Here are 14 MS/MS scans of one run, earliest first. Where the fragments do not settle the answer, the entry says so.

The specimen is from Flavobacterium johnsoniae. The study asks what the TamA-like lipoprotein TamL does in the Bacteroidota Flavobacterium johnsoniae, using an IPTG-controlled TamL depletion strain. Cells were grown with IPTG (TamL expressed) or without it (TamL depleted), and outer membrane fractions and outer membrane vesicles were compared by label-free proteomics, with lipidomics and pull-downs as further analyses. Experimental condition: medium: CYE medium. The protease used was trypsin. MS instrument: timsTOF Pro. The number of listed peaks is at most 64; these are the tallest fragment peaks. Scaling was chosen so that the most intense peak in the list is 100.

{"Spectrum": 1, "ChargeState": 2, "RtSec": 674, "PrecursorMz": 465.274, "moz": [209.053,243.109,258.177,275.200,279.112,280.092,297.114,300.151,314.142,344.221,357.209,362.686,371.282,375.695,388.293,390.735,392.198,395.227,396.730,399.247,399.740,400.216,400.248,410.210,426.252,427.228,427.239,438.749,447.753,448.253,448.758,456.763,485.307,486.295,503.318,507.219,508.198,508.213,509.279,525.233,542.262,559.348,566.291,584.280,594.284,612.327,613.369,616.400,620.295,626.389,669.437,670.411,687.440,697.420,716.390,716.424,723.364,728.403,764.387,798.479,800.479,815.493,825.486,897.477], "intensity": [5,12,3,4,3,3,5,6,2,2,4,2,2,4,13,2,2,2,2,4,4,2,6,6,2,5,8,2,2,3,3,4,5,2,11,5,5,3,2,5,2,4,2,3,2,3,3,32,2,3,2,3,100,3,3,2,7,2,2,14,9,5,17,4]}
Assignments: 243.11 b2 | 258.18 y2-NH3 | 297.11 b3-NH3 | 314.14 b3 | 344.22 y6++ | 388.29 y3 | 399.25 y7-H2O++ | 399.74 y7-NH3++ | 410.21 b4-NH3 | 427.23 b4 | 456.76 parent-NH3++ | 485.31 y4-H2O | 486.30 y4-NH3 | 503.32 y4 | 525.23 b5-NH3 | 542.26 b5 | 616.40 y5 | 669.44 y6-H2O | 670.41 y6-NH3 | 687.44 y6 | 798.48 y7-NH3 | 815.49 y7
Putative IDs:
#1 NQAIDIKK - confident, 99%
Theoretical neutral mass: 928.5342 Da
Intensity explained: 61%
Neutral mass: 928.533 Da

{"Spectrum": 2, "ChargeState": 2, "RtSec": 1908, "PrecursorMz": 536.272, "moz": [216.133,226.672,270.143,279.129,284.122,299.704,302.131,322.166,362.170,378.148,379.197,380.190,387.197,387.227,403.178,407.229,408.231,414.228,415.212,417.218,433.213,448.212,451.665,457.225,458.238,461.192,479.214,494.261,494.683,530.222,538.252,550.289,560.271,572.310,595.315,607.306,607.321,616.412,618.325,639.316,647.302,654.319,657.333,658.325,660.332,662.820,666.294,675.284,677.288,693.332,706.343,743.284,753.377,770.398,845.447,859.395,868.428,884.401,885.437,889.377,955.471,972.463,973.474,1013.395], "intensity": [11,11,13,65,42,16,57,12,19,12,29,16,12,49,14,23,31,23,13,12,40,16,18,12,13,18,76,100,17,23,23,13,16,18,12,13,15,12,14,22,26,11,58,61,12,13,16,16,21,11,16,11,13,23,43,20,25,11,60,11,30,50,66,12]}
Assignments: 279.13 y2 | 284.12 b3-H2O | 302.13 b3 | 379.20 internal-YSK | 407.23 y3 | 415.21 b4 | 479.21 internal-SDLY | 494.26 y4 | 560.27 b5-H2O | 639.32 y5-H2O | 647.30 b6-H2O | 657.33 y5 | 753.38 y6-NH3 | 770.40 y6 | 885.44 y7 | 972.46 y8
Putative IDs:
#1 VSDLYSKPY - confident, 99%
Theoretical neutral mass: 1070.5284 Da
Intensity explained: 42%
Neutral mass: 1070.529 Da

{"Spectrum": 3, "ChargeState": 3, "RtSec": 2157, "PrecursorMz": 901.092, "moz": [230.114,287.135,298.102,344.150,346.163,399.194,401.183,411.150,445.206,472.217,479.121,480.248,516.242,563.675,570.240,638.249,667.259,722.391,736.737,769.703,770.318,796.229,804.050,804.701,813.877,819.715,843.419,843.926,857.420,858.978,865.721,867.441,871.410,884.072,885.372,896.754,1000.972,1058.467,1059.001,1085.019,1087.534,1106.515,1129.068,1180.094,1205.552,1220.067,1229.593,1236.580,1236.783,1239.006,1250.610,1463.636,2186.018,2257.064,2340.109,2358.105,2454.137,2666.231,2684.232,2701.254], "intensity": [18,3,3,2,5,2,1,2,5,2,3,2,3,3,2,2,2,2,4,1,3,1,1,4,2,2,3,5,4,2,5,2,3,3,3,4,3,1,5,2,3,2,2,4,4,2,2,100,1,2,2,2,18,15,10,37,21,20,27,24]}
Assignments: 230.11 y2 | 287.14 internal-ATN | 445.21 y4 | 516.24 y5 | 843.42 b15++ | 843.93 b15++ isotope | 867.44 b8 | 885.37 y9-NH3 | 1000.97 b18++ | 1085.02 b20-NH3++ | 1205.55 y22-H2O++ | 1236.58 b23++ | 2186.02 b20 | 2257.06 b21 | 2340.11 b22-H2O | 2358.11 b22 | 2454.14 b23-H2O | 2701.25 parent
Putative IDs:
#1 TTAQIHTNYRDGLDVNSNNAATNPN - probable, 90%
Theoretical neutral mass: 2700.2488 Da
Intensity explained: 65%
From protein: Outer membrane protein beta-barrel domain-containing protein (Fjoh_1311, A5FKD0)
Neutral mass: 2700.254 Da

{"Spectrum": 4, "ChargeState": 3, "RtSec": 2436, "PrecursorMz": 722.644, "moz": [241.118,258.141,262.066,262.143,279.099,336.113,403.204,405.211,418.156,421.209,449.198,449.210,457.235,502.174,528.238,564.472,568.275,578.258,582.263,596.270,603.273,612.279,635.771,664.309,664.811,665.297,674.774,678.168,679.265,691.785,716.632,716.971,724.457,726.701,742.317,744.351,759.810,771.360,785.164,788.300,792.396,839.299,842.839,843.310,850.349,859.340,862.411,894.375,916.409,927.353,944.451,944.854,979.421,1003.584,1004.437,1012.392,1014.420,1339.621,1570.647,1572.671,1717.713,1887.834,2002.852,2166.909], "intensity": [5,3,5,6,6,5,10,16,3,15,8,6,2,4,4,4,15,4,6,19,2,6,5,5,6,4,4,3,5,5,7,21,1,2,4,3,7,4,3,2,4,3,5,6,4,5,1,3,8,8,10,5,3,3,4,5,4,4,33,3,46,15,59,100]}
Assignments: 262.07 b2-NH3 | 262.14 y2 | 279.10 b2 | 336.11 b3 | 405.21 internal-GLFS | 418.16 internal-STND | 421.21 a4 | 449.20 b4 | 568.28 a5 | 578.26 b5-H2O | 596.27 b5 | 612.28 b11-NH3++ | 664.31 b12++ | 664.81 b12++ isotope | 665.30 b6-H2O | 679.27 y5 | 691.79 y11++ | 716.63 parent-H2O+++ | 716.97 parent-NH3+++ | 742.32 y12++ | 839.30 y6 | 850.35 y14-H2O++ | 1570.65 y13 | 1717.71 y14 | 1887.83 y16 | 2002.85 y17
Putative IDs:
#1 YN(+0.98)GLFSTNDKVSC(+57.02)EQC(+57.02)DK - probable, 95%
Theoretical neutral mass: 2164.9041 Da
Intensity explained: 56%
Neutral mass: 2164.910 Da

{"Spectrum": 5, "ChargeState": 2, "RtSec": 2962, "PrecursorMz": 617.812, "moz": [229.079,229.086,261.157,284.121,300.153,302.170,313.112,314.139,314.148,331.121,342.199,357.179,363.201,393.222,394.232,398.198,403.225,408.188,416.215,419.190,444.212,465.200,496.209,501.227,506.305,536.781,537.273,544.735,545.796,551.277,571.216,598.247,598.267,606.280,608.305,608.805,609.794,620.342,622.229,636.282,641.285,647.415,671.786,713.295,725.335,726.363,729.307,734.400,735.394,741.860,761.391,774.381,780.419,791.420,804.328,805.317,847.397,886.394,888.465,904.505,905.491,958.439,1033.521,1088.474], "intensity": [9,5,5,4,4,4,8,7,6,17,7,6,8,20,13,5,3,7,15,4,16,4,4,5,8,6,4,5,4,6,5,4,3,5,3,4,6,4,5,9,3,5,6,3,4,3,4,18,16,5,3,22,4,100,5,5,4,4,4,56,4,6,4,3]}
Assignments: 261.16 internal-LF | 300.15 internal-GEI | 313.11 b4-H2O | 331.12 b4 | 393.22 y3 | 444.21 b5 | 501.23 b6 | 506.31 y4 | 536.78 y10-H2O++ | 537.27 y10-NH3++ | 545.80 y10++ | 598.25 b7-NH3 | 608.81 parent-H2O++ | 620.34 y5 | 729.31 b8 | 734.40 y6 | 774.38 y7-NH3 | 791.42 y7 | 904.51 y8 | 1033.52 y9
Putative IDs:
#1 SGGEIGNNLFAR - confident, 99%
Theoretical neutral mass: 1233.6102 Da
Intensity explained: 56%
Neutral mass: 1233.609 Da

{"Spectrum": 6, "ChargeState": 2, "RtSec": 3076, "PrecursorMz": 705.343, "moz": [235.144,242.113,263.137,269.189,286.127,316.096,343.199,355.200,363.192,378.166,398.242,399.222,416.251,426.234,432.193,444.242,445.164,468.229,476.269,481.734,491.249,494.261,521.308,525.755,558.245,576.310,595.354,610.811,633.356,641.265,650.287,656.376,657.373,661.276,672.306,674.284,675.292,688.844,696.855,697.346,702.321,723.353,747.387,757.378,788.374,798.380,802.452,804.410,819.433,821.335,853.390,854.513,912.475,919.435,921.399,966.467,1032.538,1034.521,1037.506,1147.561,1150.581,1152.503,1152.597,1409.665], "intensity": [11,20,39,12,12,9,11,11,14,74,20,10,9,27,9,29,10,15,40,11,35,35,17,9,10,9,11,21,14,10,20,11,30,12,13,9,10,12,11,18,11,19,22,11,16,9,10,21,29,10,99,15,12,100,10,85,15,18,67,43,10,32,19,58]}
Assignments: 235.14 a2 | 263.14 b2 | 363.19 y3 | 378.17 b3 | 476.27 y4 | 491.25 b4 | 747.39 y7 | 804.41 y8 | 919.44 y9 | 1032.54 y10 | 1147.56 y11
Putative IDs:
#1 YVDLN(+0.98)GDGVIDTK - confident, 99%
Theoretical neutral mass: 1408.6722 Da
Intensity explained: 29%
Neutral mass: 1408.671 Da

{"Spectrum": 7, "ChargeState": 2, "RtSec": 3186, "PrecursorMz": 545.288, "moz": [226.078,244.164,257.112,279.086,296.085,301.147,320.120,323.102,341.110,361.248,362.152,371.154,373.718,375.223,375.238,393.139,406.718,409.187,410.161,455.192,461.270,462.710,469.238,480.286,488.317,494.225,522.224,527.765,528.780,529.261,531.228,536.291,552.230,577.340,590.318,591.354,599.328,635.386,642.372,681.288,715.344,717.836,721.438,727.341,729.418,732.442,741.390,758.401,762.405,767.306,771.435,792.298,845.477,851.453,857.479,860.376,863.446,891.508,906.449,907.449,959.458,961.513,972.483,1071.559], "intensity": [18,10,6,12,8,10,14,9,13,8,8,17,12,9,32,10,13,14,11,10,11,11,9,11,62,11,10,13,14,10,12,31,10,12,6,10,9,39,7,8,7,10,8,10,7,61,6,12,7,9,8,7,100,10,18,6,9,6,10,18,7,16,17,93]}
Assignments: 226.08 b2-H2O | 341.11 b3-NH3 | 375.24 y3 | 455.19 b4 | 488.32 y4 | 536.29 parent-H2O++ | 635.39 y5 | 715.34 b6 | 732.44 y6 | 961.51 y8
Putative IDs:
#1 QN(+0.98)NPFLISR - possible, 60%
#2 QNN(+0.98)PFLISR - possible, 40%
From protein: Outer membrane receptor for ferrienterochelin and colicins (SAMN05444388_108106, A0A1M5RDD6)
Neutral mass: 1088.561 Da

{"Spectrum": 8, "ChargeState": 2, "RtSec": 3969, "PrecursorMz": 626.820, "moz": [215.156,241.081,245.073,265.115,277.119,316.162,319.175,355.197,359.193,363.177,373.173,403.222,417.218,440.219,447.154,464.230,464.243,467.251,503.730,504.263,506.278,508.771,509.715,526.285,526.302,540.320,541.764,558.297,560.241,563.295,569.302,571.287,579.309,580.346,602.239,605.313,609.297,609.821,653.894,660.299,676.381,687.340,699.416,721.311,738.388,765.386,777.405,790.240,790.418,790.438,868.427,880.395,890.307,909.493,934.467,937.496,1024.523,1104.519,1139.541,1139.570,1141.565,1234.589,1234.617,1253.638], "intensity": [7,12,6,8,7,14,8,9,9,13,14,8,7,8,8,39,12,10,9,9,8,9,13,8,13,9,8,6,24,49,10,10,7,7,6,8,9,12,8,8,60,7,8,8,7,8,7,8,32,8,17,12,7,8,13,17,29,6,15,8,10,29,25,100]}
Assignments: 363.18 y3 | 464.23 y4 | 560.24 b5-NH3 | 563.30 y5 | 676.38 y6 | 790.42 y7 | 937.50 y8 | 1024.52 y9 | 1139.54 y10
Putative IDs:
#1 IN(+0.98)SFNLVTGMR - confident, 99%
Theoretical neutral mass: 1251.6282 Da
Intensity explained: 31%
Neutral mass: 1251.625 Da

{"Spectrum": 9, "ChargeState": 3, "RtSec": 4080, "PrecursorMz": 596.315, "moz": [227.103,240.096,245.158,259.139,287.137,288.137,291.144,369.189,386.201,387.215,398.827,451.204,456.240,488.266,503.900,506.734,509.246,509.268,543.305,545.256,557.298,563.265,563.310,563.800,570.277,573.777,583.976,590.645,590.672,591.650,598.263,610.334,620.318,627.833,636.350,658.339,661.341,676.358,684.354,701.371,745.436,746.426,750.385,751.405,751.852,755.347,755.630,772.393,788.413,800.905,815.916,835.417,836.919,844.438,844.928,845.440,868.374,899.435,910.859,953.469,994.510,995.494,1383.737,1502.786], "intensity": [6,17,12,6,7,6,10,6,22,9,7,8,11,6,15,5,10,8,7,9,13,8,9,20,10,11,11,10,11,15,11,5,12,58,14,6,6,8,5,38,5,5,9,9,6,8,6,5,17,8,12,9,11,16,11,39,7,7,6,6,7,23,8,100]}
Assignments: 287.14 internal-GGAT | 369.19 y3-H2O | 386.20 b5 | 543.31 y4 | 563.80 y9++ | 590.65 parent-NH3+++ | 627.83 y10++ | 661.34 b7 | 701.37 y11++ | 815.92 y14++ | 835.42 y15-H2O++ | 844.44 y15++ | 899.44 y7-NH3 | 995.49 y8-H2O | 1383.74 b13-NH3 | 1502.79 y12
Putative IDs:
#1 VGGATFQIPMQ(+0.98)IRPDR - likely, 65%
#2 VGGATFQ(+0.98)IPMQIRPDR - unlikely, 20%
#3 another sequence or form - unlikely, 15%
Neutral mass: 1785.923 Da

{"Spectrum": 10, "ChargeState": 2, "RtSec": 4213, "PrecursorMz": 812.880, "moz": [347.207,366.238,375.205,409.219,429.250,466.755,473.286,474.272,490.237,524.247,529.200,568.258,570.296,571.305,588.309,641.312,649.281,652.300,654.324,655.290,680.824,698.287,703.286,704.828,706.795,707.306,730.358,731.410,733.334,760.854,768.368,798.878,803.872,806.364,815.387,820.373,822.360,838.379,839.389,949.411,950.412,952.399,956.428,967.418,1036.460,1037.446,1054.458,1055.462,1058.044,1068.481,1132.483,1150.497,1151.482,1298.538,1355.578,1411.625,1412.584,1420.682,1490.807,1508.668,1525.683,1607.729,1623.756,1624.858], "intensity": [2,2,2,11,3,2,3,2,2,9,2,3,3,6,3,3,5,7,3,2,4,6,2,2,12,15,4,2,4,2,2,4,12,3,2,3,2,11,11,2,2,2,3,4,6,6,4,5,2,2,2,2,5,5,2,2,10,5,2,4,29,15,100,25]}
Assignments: no ion series assigned
Putative IDs: unidentified
Neutral mass: 1623.745 Da

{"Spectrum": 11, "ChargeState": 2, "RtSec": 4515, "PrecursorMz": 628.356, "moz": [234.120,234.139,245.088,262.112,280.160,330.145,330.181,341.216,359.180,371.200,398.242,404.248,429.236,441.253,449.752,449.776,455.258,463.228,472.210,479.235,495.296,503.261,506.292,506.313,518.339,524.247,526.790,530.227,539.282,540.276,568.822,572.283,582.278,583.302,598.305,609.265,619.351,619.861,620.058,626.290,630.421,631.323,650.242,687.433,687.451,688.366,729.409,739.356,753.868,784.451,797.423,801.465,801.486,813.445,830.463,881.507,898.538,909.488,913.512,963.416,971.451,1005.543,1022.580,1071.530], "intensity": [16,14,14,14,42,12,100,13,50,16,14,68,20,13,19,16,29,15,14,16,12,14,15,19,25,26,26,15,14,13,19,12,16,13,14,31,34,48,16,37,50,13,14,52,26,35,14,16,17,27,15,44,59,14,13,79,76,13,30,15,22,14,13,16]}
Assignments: 245.09 b2 | 330.18 a3 | 398.24 internal-NGLL | 404.25 y4 | 441.25 y9-NH3++ | 449.78 y9++ | 495.30 internal-PNGLL | 506.31 y10++ | 609.27 b6-NH3 | 619.35 parent-H2O++ | 626.29 b6 | 630.42 y6 | 687.43 y7 | 784.45 y8-NH3 | 801.49 y8 | 881.51 y9-NH3 | 898.54 y9 | 909.49 b9 | 1005.54 b10-NH3 | 1022.58 b10
Putative IDs:
#1 FN(-17.03)LPNGLLGISK - likely, 75%
#2 another sequence or form - unlikely, 25%
Neutral mass: 1254.697 Da

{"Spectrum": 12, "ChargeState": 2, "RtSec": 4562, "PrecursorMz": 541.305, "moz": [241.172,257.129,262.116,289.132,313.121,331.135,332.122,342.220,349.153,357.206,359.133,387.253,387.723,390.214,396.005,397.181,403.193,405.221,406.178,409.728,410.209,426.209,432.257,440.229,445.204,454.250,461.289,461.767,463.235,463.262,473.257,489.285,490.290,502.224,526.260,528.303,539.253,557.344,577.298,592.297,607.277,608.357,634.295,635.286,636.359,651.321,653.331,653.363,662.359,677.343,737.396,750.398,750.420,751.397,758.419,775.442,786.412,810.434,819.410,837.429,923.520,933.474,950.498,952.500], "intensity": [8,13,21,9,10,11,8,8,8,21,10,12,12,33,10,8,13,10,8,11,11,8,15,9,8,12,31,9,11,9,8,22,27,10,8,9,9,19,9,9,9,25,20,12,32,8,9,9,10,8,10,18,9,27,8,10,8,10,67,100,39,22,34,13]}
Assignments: 349.15 internal-FNS | 390.21 b4 | 410.21 b8-H2O++ | 461.29 a5 | 489.29 b5 | 608.36 a6 | 636.36 b6 | 750.40 b7 | 819.41 b8-H2O | 837.43 b8 | 933.47 b9-NH3 | 950.50 b9
Putative IDs:
#1 GKFGVFNSLL - confident, 98%
Theoretical neutral mass: 1080.5968 Da
Intensity explained: 40%
Neutral mass: 1080.595 Da

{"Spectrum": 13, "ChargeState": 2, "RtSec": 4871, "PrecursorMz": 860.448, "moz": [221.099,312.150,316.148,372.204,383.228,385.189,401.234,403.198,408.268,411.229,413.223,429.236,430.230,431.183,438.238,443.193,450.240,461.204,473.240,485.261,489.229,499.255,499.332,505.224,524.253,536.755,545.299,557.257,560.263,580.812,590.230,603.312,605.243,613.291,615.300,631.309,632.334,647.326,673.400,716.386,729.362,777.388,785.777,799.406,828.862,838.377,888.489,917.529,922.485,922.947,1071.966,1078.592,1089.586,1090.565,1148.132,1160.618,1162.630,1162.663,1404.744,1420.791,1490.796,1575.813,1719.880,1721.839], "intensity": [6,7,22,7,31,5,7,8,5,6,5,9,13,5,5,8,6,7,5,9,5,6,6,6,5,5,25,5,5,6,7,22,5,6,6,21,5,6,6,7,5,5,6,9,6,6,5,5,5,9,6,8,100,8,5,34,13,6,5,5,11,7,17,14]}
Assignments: 316.15 b3 | 403.20 internal-SIMA | 411.23 b4-H2O | 413.22 internal-IMAP | 429.24 b4 | 461.20 internal-ESIM | 545.30 y9++ | 580.81 y10++ | 603.31 a6 | 613.29 b6-H2O | 631.31 b6 | 1089.59 y9 | 1160.62 y10 | 1404.74 y12 | 1719.88 parent
Putative IDs:
#1 VESIMAPELVDEFLK - possible, 55%
#2 another sequence or form - possible, 45%
Neutral mass: 1718.881 Da

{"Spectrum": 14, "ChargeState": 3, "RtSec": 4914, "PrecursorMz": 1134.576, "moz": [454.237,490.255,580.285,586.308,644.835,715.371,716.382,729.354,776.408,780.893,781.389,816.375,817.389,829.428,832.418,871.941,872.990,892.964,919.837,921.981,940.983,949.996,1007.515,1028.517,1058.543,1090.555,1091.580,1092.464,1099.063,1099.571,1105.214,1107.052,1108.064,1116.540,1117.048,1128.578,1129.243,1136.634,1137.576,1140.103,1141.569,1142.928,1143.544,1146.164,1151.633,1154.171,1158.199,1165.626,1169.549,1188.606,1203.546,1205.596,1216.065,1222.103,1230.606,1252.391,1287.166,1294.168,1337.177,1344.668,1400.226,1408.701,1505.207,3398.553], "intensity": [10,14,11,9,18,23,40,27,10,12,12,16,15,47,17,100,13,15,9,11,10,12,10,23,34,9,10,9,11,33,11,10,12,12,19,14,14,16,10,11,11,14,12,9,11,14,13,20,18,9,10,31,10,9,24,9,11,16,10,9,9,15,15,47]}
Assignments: 490.26 y4 | 715.37 y6 | 729.35 b8 | 816.38 b9 | 829.43 y7 | 871.94 y15++ | 940.98 y17-H2O++ | 950.00 y17++ | 1007.52 y18++ | 1128.58 parent-NH3+++ | 1408.70 y26++
Putative IDs:
#1 GNNSLVGSSPLYVVDGVPVDNIDFLNPQDISR as its M+1 isotope - unlikely, 25%
#2 another sequence or form - likely, 75%
Neutral mass: 3400.706 Da (M+1 peak)